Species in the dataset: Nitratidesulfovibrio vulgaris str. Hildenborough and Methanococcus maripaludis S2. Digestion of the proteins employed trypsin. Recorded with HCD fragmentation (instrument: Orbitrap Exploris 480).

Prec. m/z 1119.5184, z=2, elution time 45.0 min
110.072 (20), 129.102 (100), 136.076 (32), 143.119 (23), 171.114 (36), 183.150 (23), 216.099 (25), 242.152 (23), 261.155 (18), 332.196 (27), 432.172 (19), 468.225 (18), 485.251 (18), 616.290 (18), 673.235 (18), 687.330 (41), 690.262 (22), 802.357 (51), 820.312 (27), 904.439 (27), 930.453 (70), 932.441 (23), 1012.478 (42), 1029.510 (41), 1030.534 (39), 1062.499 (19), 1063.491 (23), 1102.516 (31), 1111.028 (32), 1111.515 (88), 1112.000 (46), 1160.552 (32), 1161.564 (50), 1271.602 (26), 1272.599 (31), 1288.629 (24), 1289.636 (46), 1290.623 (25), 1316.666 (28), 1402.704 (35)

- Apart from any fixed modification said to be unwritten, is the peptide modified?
  Yes. To be listed: oxidation on M15.

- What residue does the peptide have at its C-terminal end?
  K (lysine).

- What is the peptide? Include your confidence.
  TNTDEEFLQMVKDAM(+15.99)HAGGK
Match confidence: high, 95%
Other contenders: none in contention

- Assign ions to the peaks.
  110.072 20 imm H
129.102 100 y1-H2O+
136.076 32 unknown
143.119 23 unknown
171.114 36 unknown
183.150 23 unknown
216.099 25 b2+
242.152 23 unknown
261.155 18 y3+
332.196 27 y4+
432.172 19 b4+
468.225 18 unknown
485.251 18 unknown
616.290 18 y6+
673.235 18 b6-NH3+
687.330 41 y7+
690.262 22 b6+
802.357 51 y8+
820.312 27 b7-NH3+
904.439 27 unknown
930.453 70 y9+
932.441 23 unknown
1012.478 42 y10-NH3+
1029.510 41 y10+
1030.534 39 unknown
1062.499 19 unknown
1063.491 23 unknown
1102.516 31 unknown
1111.028 32 unknown
1111.515 88 unknown
1112.000 46 unknown
1160.552 32 y11+
1161.564 50 unknown
1271.602 26 y12-NH3+
1272.599 31 y12-NH3+ isotope
1288.629 24 y12+
1289.636 46 unknown
1290.623 25 unknown
1316.666 28 unknown
1402.704 35 unknown